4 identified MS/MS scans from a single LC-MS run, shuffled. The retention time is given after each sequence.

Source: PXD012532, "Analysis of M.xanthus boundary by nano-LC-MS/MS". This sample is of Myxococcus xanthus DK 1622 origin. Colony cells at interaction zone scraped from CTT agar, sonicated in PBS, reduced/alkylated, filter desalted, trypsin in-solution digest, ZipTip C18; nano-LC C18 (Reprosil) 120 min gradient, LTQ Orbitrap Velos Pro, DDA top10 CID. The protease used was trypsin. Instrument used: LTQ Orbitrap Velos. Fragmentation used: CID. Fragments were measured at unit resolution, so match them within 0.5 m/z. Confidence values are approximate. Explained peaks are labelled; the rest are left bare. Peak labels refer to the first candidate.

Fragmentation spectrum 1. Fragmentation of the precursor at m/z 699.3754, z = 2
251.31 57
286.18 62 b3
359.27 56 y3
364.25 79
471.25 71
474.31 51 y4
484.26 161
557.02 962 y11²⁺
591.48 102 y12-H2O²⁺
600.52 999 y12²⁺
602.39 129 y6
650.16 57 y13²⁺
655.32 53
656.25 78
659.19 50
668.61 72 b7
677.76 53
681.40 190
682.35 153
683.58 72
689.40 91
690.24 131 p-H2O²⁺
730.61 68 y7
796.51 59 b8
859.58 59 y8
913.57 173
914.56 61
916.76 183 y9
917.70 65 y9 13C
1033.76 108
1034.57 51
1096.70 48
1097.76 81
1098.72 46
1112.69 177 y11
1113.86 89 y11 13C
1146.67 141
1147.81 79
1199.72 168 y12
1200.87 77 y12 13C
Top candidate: VVSPVGEQGADIAR
Match confidence: very strong, 99%
RT: 51.2 min

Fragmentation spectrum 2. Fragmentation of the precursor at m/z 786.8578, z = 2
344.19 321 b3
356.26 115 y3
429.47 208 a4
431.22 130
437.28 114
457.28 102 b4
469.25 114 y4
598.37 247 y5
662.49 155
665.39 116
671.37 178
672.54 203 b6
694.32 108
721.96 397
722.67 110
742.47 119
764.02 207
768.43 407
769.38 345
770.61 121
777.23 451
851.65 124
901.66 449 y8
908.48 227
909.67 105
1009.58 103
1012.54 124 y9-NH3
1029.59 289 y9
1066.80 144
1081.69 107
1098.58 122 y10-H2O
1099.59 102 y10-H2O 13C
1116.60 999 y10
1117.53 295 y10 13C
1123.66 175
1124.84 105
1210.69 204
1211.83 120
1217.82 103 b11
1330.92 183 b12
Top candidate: LDDISQDGMELISH
Match confidence: very strong, 99%
RT: 77.7 min

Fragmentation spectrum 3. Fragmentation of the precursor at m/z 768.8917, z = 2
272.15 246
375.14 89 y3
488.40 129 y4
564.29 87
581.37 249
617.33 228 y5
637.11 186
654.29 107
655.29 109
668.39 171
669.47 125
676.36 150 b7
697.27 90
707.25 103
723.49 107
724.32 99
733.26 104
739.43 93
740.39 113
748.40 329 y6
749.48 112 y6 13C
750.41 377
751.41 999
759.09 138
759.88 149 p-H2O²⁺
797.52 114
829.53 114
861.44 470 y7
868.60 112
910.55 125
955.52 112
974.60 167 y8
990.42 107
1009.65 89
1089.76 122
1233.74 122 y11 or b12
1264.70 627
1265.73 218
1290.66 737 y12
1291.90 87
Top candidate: FVGGSDILMELAER
Match confidence: very strong, 99%
RT: 93.5 min

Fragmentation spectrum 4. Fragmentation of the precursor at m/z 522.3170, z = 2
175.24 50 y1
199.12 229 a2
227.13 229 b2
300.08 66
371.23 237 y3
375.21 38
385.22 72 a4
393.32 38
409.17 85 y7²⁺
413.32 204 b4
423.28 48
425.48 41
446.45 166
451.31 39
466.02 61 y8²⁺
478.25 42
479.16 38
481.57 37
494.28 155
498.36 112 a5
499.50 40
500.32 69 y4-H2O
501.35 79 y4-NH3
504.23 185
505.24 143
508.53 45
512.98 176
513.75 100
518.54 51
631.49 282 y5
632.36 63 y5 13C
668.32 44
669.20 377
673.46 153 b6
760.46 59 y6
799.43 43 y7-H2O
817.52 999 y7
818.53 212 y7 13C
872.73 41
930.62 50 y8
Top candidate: ILGELFPVR
Match confidence: very strong, 99%
RT: 81.6 min